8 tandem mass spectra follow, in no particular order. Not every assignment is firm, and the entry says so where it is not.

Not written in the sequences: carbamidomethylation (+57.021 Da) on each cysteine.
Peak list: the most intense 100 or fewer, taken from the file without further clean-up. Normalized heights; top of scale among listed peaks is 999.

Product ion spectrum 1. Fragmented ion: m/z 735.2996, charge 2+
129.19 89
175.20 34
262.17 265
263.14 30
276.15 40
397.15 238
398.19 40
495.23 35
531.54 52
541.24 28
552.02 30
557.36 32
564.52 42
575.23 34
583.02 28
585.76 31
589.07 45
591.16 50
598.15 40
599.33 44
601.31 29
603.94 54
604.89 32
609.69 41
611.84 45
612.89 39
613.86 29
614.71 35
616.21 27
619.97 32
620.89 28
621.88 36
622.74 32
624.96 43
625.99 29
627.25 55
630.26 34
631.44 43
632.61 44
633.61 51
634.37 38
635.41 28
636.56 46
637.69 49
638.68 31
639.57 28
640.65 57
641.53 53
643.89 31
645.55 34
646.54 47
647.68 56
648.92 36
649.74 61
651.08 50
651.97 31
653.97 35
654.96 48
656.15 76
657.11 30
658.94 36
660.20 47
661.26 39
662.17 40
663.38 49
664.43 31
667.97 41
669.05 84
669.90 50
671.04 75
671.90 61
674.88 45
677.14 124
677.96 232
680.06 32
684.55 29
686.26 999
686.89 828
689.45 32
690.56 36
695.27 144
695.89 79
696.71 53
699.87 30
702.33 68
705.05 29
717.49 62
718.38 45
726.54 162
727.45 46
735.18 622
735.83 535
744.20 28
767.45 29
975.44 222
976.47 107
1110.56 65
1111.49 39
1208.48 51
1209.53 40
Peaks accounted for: 175.20 = y1, 262.17 = y2, 601.31 = y5, 975.44 = y9, 495.23 = b4, 1208.48 = b11, 397.15 = b4-H3PO4, 575.23 = b5-NH3, 1110.56 = b11-H3PO4, 686.26 = parent-H3PO4++, 726.54 = parent-H2O++, 398.19 = b4-H3PO4 isotope, 976.47 = y9 isotope, 1111.49 = b11-H3PO4 isotope, 1209.53 = b11 isotope
Candidate sequences:
  NRGS[Phospho]PGGYSHDSR | 90%
Organism: Homo sapiens; Measured neutral mass: 1468.585 Da

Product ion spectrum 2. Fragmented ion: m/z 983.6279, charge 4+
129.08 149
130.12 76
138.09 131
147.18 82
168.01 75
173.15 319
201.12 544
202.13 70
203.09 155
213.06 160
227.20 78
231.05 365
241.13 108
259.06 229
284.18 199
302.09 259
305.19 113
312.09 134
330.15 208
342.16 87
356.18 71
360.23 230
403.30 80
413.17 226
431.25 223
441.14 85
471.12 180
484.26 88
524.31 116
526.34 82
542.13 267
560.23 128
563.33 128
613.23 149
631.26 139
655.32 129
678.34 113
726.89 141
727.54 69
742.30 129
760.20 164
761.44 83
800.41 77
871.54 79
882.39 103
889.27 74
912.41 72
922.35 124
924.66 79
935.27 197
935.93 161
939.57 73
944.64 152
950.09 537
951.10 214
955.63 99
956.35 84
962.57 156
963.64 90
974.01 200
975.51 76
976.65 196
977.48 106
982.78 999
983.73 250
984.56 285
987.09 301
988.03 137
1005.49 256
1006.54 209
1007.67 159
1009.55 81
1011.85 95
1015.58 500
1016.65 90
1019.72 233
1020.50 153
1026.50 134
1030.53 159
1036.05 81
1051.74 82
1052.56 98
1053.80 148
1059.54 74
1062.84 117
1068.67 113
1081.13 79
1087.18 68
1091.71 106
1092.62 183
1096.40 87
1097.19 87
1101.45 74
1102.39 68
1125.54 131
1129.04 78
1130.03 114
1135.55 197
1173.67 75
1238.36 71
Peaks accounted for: 147.18 = y1, 305.19 = y3, 563.33 = y5, 678.34 = y6, 1005.49 = y9, 201.12 = b2, 302.09 = b3, 431.25 = b4, 560.23 = b5, 631.26 = b6, 760.20 = b7, 889.27 = b8, 1036.05 = b18++, 976.65 = b25+++, 962.57 = y17-H3PO4++, 284.18 = b3-H2O, 413.17 = b4-H2O, 613.23 = b6-H2O, 742.30 = b7-H2O, 173.15 = a2, 1006.54 = y9 isotope
Candidate sequences:
  AETEEAEEPEEDGEEHVCVS[Phospho]ASKHS[Phospho]PTEDEESAK | 40%
  AETEEAEEPEEDGEEHVCVSAS[Phospho]KHS[Phospho]PTEDEESAK | 30%
  AETEEAEEPEEDGEEHVCVS[Phospho]AS[Phospho]KHSPTEDEESAK | 15%
Organism: Homo sapiens; Measured neutral mass: 3930.482 Da

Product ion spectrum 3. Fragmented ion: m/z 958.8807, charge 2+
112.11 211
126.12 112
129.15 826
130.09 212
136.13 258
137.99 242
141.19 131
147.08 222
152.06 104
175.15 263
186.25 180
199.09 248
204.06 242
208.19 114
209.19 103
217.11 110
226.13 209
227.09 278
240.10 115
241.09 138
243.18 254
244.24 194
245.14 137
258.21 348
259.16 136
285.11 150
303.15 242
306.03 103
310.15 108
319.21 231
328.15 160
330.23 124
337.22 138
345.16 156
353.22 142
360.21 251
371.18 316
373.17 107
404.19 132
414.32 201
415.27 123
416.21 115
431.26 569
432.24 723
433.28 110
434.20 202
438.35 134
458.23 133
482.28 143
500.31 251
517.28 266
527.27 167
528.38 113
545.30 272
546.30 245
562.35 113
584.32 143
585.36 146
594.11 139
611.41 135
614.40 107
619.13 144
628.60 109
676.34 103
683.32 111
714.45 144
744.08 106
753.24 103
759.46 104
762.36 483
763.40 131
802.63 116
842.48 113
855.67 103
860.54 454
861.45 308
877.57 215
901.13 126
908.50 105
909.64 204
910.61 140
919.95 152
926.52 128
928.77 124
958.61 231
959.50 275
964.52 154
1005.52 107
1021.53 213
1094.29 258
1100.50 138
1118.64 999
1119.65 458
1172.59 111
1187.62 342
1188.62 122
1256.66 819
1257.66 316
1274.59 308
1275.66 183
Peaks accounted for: 360.21 = y4, 431.26 = y5, 546.30 = y6, 762.36 = y8, 964.52 = y10, 1021.53 = y11, 1118.64 = y12, 432.24 = b4, 545.30 = b5, 1100.50 = y12-H2O, 1187.62 = y13-H3PO4, 1274.59 = y14-H3PO4, 285.11 = b3-H2O, 527.27 = b5-H2O, 614.40 = b6-H2O, 147.08 = a2, 404.19 = a4, 517.28 = a5, 175.15 = b2 or y1, 303.15 = b3 or y3, 433.28 = b4 isotope, 763.40 = y8 isotope, 1119.65 = y12 isotope, 1188.62 = y13-H3PO4 isotope, 1275.66 = y14-H3PO4 isotope
Candidate sequences:
  SSQELSS[Phospho]PGSDSEDAGGAR | 95%
  SSQELS[Phospho]SPGSDSEDAGGAR | 5%
Organism: Homo sapiens; Measured neutral mass: 1915.747 Da

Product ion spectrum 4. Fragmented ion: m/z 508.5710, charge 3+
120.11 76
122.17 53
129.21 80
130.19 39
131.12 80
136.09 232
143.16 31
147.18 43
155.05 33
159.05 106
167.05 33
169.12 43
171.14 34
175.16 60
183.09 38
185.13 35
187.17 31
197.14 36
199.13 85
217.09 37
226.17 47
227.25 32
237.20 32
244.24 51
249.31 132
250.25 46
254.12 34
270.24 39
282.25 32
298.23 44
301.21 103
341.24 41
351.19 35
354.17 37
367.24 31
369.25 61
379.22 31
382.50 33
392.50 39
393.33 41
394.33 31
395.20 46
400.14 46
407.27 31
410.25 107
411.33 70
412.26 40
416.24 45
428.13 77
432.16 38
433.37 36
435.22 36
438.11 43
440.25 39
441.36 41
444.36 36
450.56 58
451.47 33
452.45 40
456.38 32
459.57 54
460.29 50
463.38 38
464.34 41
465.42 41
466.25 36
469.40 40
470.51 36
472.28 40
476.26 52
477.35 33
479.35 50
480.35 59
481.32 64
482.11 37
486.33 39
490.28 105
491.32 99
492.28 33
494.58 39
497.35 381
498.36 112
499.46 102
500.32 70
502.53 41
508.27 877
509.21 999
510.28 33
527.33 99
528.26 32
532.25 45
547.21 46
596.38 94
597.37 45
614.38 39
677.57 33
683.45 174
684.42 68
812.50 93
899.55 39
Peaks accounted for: 147.18 = y1, 244.24 = y2, 301.21 = y3, 497.35 = y5, 249.31 = y5++, 596.38 = y6, 812.50 = y8, 490.28 = y9++, 159.05 = b2, 432.16 = b5, 226.17 = y2-H2O, 479.35 = y5-H2O, 480.35 = y5-NH3, 131.12 = a2, 683.45 = y7 or y13++, 476.26 = parent-H3PO4+++, 498.36 = y5 isotope, 597.37 = y6 isotope
Candidate sequences:
  SAADSIS[Phospho]ESVPVGPK | 60%
  SAADS[Phospho]ISESVPVGPK | 30%
  S[Phospho]AADSISESVPVGPK | 5%
Organism: Homo sapiens; Measured neutral mass: 1522.691 Da

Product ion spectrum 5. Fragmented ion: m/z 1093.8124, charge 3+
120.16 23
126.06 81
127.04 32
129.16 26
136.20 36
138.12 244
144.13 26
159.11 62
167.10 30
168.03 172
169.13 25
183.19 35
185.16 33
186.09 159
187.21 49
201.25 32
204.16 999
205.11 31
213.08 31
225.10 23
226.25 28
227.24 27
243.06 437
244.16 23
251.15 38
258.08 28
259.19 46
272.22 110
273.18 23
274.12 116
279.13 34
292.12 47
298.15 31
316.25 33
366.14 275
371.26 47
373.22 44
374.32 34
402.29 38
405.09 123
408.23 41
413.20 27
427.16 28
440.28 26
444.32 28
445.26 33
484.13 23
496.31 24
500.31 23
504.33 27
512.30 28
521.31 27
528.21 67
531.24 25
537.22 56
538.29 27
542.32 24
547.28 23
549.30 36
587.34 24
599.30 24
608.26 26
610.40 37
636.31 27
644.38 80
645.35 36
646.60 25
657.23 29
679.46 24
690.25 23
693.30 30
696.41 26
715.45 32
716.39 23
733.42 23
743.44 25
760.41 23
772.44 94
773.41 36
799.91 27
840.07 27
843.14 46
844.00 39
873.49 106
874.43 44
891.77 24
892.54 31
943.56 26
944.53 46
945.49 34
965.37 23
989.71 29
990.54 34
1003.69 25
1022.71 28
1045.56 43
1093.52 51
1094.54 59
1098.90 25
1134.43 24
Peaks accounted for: 272.22 = y2, 371.26 = y3, 186.09 = y3++, 500.31 = y4, 587.34 = y5, 644.38 = y6, 715.45 = y7, 772.44 = y8, 873.49 = y9, 944.53 = y10, 1045.56 = y11, 799.91 = y16++, 402.29 = b4, 549.30 = b5, 696.41 = b6, 531.24 = b5-H2O, 120.16 = immonium F, 159.11 = immonium W, 645.35 = y6 isotope, 773.41 = y8 isotope, 874.43 = y9 isotope, 945.49 = y10 isotope
Candidate sequences:
  SGAWFFGSGPQQTSQDGTLS[Phospho]DTATGAGSEVPR | 45%
  SGAWFFGSGPQQTSQDGT[Phospho]LSDTATGAGSEVPR | 30%
  SGAWFFGS[Phospho]GPQQTSQDGTLSDTATGAGSEVPR | 10%
  SGAWFFGSGPQQTS[Phospho]QDGTLSDTATGAGSEVPR | 5%
Organism: Homo sapiens; Measured neutral mass: 3278.415 Da

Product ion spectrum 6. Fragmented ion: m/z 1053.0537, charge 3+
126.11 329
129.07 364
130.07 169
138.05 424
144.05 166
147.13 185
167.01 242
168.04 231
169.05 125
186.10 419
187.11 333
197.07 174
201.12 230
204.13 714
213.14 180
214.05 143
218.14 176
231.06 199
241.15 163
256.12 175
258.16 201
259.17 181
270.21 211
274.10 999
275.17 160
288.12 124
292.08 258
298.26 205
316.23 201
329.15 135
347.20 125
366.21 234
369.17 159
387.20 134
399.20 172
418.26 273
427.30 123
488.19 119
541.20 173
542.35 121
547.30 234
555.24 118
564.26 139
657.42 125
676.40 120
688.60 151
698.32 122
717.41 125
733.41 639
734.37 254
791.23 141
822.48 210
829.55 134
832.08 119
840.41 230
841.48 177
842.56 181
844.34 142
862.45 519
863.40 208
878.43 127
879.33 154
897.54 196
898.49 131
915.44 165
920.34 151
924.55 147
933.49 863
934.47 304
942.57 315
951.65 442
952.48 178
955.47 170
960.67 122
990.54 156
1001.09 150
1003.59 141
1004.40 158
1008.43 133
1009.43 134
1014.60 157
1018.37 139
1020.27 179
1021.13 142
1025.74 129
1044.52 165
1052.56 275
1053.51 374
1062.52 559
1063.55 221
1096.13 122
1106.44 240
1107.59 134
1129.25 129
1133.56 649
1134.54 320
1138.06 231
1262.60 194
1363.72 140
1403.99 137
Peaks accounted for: 147.13 = y1, 218.14 = y2, 347.20 = y3, 418.26 = y4, 547.30 = y5, 274.10 = y5++, 676.40 = y6, 733.41 = y7, 862.45 = y8, 933.49 = y9, 1062.52 = y10, 1133.56 = y11, 1262.60 = y12, 1363.72 = y13, 129.07 = y1-H2O, 915.44 = y9-H2O, 1044.52 = y10-H2O, 256.12 = b3-H3PO4, 1018.37 = b8-H2O, 879.33 = a7, 734.37 = y7 isotope, 863.40 = y8 isotope, 934.47 = y9 isotope, 1063.55 = y10 isotope, 1134.54 = y11 isotope
Candidate sequences:
  EGS[Phospho]S[Phospho]EKEEGEQEEGETEAEAEGEEAEAK | 55%
  EGSS[Phospho]EKEEGEQEEGET[Phospho]EAEAEGEEAEAK | 30%
  EGS[Phospho]SEKEEGEQEEGET[Phospho]EAEAEGEEAEAK | 10%
Organism: Homo sapiens; Measured neutral mass: 3156.139 Da

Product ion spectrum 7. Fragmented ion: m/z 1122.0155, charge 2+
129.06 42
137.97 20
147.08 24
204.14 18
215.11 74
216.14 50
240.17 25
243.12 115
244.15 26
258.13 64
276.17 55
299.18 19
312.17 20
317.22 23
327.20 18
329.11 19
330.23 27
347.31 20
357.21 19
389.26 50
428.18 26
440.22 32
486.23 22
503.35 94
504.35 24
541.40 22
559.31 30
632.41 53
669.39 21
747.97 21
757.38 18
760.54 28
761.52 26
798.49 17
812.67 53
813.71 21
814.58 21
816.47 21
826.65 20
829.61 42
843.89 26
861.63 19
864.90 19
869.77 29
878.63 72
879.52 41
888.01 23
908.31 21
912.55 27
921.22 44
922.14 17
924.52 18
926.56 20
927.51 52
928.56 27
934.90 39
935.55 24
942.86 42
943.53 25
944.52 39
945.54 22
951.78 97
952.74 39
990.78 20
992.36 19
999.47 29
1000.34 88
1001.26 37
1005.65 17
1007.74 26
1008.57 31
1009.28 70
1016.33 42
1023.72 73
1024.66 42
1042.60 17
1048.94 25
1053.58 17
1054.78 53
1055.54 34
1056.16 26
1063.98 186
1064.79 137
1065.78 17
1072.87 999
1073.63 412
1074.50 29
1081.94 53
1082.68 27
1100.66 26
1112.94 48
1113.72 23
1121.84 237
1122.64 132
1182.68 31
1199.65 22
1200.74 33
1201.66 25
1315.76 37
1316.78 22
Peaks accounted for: none
Candidate sequences: no peptide assigned
Measured neutral mass: 2242.016 Da

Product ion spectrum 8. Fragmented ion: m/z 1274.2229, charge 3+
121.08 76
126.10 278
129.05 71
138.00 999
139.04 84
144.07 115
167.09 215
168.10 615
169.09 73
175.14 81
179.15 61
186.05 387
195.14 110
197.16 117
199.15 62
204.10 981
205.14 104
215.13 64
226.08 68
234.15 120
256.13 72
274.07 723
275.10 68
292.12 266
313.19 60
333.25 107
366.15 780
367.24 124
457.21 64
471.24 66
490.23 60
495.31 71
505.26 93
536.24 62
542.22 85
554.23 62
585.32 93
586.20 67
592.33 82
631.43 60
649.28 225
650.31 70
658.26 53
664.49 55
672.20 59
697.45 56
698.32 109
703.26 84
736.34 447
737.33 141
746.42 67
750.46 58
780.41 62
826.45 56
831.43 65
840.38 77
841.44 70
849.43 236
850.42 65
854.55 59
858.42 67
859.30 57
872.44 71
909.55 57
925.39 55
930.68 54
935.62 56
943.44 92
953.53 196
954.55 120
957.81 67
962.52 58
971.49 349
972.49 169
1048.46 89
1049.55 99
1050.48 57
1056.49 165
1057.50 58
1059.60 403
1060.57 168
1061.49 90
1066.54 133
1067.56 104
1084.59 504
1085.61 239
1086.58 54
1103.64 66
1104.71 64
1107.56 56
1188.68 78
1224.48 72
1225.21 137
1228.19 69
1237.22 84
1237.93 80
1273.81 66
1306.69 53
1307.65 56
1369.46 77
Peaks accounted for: none
Candidate sequences: no confident match
Measured neutral mass: 3819.647 Da

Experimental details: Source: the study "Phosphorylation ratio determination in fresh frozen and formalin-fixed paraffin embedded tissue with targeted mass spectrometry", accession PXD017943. The sample analysed here came from Homo sapiens. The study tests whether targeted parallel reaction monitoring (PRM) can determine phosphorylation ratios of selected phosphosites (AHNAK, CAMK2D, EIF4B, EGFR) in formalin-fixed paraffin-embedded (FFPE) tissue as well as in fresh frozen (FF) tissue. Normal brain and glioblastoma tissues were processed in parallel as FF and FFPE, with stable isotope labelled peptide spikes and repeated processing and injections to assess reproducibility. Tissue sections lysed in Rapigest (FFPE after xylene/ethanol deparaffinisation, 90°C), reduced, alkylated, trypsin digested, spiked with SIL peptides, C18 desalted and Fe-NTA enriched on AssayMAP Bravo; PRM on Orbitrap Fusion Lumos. Analysis was carried out on Orbitrap Fusion Lumos. Expect fragment mass errors of up to 0.5 m/z.